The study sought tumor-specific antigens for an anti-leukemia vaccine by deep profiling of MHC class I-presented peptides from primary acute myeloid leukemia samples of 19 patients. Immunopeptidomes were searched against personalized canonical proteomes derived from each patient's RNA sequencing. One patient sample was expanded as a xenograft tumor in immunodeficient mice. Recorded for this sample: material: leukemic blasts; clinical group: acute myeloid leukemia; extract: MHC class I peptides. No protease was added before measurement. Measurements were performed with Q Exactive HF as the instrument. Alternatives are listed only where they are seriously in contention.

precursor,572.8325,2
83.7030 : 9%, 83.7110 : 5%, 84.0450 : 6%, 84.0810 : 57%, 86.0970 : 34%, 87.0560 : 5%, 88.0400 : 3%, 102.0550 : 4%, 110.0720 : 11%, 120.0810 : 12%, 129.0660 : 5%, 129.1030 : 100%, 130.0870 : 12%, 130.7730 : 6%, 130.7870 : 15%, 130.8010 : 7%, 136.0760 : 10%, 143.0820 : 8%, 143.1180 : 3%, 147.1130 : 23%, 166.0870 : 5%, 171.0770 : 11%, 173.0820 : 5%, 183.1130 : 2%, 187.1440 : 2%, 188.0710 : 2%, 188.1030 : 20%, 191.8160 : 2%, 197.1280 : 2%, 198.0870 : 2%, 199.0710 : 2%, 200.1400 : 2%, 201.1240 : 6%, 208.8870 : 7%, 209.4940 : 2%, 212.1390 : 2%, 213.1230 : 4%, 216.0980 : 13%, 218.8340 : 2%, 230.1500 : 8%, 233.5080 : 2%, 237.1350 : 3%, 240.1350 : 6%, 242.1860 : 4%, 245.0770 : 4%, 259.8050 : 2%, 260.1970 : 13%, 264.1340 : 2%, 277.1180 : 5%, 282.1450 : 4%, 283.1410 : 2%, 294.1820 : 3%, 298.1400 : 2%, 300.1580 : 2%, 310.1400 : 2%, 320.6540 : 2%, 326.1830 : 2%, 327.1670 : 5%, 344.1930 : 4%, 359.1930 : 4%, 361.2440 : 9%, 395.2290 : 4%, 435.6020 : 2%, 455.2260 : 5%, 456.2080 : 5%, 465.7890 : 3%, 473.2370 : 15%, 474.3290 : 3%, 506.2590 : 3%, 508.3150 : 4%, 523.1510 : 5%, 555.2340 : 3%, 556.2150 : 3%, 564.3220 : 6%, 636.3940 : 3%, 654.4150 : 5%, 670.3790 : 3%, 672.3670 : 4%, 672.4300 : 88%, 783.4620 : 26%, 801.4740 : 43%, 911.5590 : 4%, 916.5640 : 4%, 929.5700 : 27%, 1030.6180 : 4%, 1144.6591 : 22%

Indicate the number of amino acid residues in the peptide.
10 residues.

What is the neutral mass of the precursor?
1143.650 Da, found by subtracting 1.00728 from the m/z and multiplying the difference by 2.

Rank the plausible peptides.
NTKEPTLTLK - 0.99

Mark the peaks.
129.1030 is y1-H2O+ | 672.4300 is y6+ | 84.0810 is imm. K-NH3 | 801.4740 is y7+ | 86.0970 is imm. L/I | 929.5700 is y8+ | 783.4620 is y7-H2O+ | 147.1130 is y1+ | 1144.6591 is prec+ | 188.1030 is a2+ | 473.2370 is b4+ | 216.0980 is b2+ | 260.1970 is y2+ | 130.0870 is y1-NH3+ | 361.2440 is y3+ | 230.1500 is TK internal | 84.0450 is imm. E-H2O | 564.3220 is prec-NH3++ | 455.2260 is b4-H2O+ | 654.4150 is y6-H2O+ | 327.1670 is b3-NH3+ | 87.0560 is a1+ | 456.2080 is b4-NH3+ | 344.1930 is b3+ | 911.5590 is y8-H2O+ | 1030.6180 is y9+ | 359.1930 is TKE internal | 242.1860 is y2-H2O+ | 102.0550 is imm. E | 474.3290 is y4+ | 326.1830 is b3-H2O+ | 212.1390 is TK-H2O internal | 198.0870 is b2-H2O+ | 199.0710 is b2-NH3+